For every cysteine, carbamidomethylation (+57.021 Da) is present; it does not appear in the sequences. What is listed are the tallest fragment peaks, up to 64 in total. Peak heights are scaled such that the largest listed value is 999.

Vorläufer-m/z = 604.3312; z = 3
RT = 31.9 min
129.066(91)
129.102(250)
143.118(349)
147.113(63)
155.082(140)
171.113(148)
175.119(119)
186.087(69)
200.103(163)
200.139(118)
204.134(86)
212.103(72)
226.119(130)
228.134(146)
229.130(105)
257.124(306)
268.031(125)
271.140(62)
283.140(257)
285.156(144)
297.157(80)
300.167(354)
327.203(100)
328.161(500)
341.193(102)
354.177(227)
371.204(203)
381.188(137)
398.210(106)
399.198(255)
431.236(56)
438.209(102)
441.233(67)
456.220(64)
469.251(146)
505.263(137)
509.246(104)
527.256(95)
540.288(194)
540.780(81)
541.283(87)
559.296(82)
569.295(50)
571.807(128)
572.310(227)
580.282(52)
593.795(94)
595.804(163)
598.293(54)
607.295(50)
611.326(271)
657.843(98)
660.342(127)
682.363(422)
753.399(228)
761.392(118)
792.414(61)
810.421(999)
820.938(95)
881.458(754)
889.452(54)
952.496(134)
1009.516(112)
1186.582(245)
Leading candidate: AVNLVKPAEQTTQQQR
Match confidence: high, 99%
Intensity explained: 31%
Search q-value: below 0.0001
Protein's organism: Ectocarpus siliculosus
Peak labels: 175.119: y1, 431.236: y3, 559.296: y4, 660.342: y5, 761.392: y6, 889.452: y7, 1186.582: y10, 593.795: y10^2, 657.843: y11^2, 820.938: y14^2, 171.113: b2, 285.156: b3, 541.283: y4-18, 682.363: b13-17^2, 810.421: b15-17^2, 143.118: a2, 327.203: int. VNL

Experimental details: The sample was sourced from Ectocarpus siliculosus. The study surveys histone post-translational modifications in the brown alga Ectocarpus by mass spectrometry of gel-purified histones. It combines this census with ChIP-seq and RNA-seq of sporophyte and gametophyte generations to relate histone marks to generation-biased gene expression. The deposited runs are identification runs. Sample details: strain: Ec32; material: histones from isolated nuclei; extract: acid-extracted histones, SDS-PAGE gel band, protease digest. Protein cleavage by trypsin. Spectra were acquired by HCD fragmentation; the instrument was Q Exactive HF-X.